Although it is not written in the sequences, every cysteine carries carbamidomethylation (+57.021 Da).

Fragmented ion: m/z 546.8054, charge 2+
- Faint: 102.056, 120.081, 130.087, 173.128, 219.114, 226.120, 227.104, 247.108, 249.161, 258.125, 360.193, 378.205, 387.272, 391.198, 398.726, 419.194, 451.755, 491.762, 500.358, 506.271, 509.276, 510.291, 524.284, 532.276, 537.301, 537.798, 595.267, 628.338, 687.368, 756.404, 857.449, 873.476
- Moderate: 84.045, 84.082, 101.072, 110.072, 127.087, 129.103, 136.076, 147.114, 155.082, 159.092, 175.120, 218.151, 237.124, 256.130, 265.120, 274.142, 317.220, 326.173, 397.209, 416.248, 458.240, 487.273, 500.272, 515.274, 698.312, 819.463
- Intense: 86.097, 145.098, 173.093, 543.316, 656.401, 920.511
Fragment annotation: 147.114 y1, 218.151 y2, 317.220 y3, 543.316 y5, 656.401 y6, 819.463 y7, 920.511 y8, 173.093 b2, 274.142 b3, 129.103 y1-H2O, 130.087 y1-NH3, 451.755 y8-H2O++, 487.273 y9-H2O++, 155.082 b2-H2O, 256.130 b3-H2O, 419.194 b4-H2O, 532.276 b5-H2O, 857.449 b8-H2O, 145.098 a2, 537.798 p-H2O++, 227.104 internal PE, 237.124 internal TY-CO, 247.108 internal TY-H2O, 265.120 internal TY, 326.173 internal PEV, 360.193 internal TYL-H2O, 378.205 internal TYL, 397.209 internal PEVA, 84.045 imm. E-H2O, 84.082 imm. K-NH3, 86.097 imm. L/I, 102.056 imm. E, 136.076 imm. Y
Matches:
* TATYLPEVAK [99%]
Mods: none; Chemical formula: C50H81N11O16; Backbone bonds with an ion: 7 of 9; Observed mass: 1091.596 Da; Order taken from the database: T1-A2, P6-E7

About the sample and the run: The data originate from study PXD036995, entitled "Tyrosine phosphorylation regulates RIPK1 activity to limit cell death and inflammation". The material is from Homo sapiens. Sample details: strain: HEK293T; material: cells; genotype: overexpression of Flag-tagged human RIPK1; treatment: anti-Flag pull-down of Flag-RIPK1; extract: anti-Flag immunoprecipitate, in-gel tryptic digest. Enzyme used for proteolysis: trypsin. Instrument: Orbitrap Fusion, HCD.